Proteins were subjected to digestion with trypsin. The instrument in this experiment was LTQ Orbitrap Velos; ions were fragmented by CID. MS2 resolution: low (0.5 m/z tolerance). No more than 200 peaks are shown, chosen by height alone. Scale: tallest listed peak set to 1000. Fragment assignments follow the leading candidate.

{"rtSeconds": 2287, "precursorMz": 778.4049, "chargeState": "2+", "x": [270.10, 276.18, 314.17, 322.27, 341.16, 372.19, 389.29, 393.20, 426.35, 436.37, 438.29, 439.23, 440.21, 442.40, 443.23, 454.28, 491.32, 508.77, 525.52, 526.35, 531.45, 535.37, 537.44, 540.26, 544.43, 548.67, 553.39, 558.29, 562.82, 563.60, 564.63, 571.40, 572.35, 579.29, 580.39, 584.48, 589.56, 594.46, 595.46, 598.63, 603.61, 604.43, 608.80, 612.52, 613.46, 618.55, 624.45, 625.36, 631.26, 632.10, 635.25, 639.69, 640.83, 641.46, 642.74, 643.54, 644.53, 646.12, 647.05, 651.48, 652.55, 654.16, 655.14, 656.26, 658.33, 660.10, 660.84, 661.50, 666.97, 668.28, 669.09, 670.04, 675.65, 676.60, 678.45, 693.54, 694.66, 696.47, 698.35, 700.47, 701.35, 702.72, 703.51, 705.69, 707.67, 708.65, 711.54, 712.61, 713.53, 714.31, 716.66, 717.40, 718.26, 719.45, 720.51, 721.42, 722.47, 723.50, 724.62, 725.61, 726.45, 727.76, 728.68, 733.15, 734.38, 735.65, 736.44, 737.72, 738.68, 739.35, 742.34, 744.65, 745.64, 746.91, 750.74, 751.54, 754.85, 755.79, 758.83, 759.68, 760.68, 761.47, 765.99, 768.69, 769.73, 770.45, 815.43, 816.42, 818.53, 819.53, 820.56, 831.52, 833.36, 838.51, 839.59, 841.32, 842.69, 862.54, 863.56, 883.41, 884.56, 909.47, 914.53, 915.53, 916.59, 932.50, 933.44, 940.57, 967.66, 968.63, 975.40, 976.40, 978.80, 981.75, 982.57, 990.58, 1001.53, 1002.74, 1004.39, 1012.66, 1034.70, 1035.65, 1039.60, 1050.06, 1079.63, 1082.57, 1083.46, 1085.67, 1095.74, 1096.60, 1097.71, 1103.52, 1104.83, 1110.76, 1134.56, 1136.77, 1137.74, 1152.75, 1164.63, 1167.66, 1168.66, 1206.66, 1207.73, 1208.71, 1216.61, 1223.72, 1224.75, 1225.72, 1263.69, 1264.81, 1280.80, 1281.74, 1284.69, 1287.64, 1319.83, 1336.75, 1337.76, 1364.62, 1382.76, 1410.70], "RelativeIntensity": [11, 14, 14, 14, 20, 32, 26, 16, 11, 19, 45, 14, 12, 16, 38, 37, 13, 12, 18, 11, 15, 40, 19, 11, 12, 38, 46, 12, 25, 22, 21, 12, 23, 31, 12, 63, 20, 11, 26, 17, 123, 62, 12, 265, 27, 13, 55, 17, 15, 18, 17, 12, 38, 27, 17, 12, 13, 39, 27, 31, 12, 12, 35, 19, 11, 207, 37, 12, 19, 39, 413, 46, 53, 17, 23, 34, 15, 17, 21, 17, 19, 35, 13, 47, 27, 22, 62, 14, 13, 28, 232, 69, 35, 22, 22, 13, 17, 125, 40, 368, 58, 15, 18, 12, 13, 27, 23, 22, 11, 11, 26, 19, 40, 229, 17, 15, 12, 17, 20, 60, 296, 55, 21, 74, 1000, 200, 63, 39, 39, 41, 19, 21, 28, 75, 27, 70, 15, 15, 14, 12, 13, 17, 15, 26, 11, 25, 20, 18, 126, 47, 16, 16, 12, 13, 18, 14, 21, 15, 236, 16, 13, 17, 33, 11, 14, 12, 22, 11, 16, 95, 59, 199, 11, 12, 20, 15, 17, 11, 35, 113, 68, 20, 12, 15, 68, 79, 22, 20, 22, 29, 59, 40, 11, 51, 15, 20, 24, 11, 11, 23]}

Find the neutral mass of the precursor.
Mass (neutral) 1554.795 Da, computed as (m/z − 1.00728) × 2.

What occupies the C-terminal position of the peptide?
K, that is, lysine.

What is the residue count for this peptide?
The peptide has 13 residues.

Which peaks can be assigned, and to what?
y3 +YKK 438.29
y5 +SV 624.45
y6 +V 723.50
y7 +D 838.51
y8 +E 967.66
y9 +E 1096.60
y10 +A 1167.66
y11 +I 1280.80
b3 +QFI 389.29
b7 833.36
b8 +V 932.50
b3-NH3 372.19
b4-NH3 443.23
b5-NH3 572.35
b7-H2O 815.43
b8-NH3 915.53
b9-H2O 1001.53
prec-H2O²⁺ 769.73
y3 isotope 439.23
y5 isotope 625.36
y6 isotope 724.62
y7 isotope 839.59
b8-NH3 isotope 916.59
y8 isotope 968.63
y9 isotope 1097.71
y10 isotope 1168.66

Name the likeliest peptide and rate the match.
QFIAEEDVSVYKK
Match probability: 0.99
Competing matches: none found

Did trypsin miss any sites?
Number missed: 1, directly after K12.